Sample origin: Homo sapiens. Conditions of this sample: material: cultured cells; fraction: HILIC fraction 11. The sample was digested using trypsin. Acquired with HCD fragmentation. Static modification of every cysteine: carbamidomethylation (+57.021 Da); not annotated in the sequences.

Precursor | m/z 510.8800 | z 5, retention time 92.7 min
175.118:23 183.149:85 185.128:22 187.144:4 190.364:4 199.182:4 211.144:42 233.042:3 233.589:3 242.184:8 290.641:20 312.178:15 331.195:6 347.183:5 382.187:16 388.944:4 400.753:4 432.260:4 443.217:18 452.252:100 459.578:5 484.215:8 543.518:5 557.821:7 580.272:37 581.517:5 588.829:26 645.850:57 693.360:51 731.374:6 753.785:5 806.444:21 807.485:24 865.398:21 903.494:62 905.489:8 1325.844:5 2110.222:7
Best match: LAIKPFHPSANNFPIPLLHMHR (prob. 90%)
Elemental formula: C120H184N34O26S | Share of listed intensity explained: 86% | Protein match: Germinal-center associated nuclear protein (MCM3AP, O60318) | Residues: 1810-1831
Peak labels: 175.118 is y1, 312.178 is y2, 443.217 is y3, 580.272 is y4, 290.641 is y4²⁺, 693.360 is y5, 347.183 is y5²⁺, 806.444 is y6, 903.494 is y7, 452.252 is y7²⁺, 185.128 is b2, 807.485 is b7, 331.195 is b9³⁺, 588.829 is b11²⁺, 645.850 is b12²⁺, 183.149 is internal PI-CO, 211.144 is internal PI, 242.184 is internal IK, 382.187 is internal PFH, 484.215 is internal PSANN